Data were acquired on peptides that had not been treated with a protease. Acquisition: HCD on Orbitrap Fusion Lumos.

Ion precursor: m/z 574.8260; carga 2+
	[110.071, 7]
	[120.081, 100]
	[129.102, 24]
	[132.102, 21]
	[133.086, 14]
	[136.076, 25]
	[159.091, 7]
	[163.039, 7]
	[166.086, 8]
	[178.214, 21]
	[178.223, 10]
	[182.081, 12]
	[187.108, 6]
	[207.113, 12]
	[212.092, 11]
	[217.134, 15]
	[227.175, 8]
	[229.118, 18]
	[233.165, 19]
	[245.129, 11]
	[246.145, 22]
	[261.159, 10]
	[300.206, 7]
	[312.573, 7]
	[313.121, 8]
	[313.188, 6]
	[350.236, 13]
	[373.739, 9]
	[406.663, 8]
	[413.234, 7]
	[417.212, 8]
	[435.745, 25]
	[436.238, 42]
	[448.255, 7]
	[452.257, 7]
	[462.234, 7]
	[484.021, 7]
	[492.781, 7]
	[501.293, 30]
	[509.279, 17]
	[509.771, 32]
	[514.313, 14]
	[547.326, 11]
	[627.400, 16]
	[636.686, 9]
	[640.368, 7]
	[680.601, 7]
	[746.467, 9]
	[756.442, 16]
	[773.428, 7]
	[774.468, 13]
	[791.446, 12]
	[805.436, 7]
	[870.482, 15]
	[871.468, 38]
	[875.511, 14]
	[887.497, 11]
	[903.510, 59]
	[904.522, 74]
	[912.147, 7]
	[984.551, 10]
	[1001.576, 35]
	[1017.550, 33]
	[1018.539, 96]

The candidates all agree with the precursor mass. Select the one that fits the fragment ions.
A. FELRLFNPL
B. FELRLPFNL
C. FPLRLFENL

The answer is C. Matches (b and y ions) = 5 for A, 9 for B and 14 for C.

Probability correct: 0.99
Assignments:
120.081  imm(F)
904.522  y7
903.510  b7
1001.576  y8
1017.550  b8
501.293  y8++
246.145  y2
132.102  y1
233.165  int(LF-CO)
229.118  y2-NH3
509.279  b8++
756.442  int(PLRLFE)
627.400  b5
217.134  a2
514.313  b4
875.511  a7
774.468  b6
791.446  y6
887.497  y7-NH3
245.129  b2
984.551  y8-NH3
261.159  int(LF)
746.467  a6
773.428  y6-H2O
452.257  b7++
492.781  y8-NH3++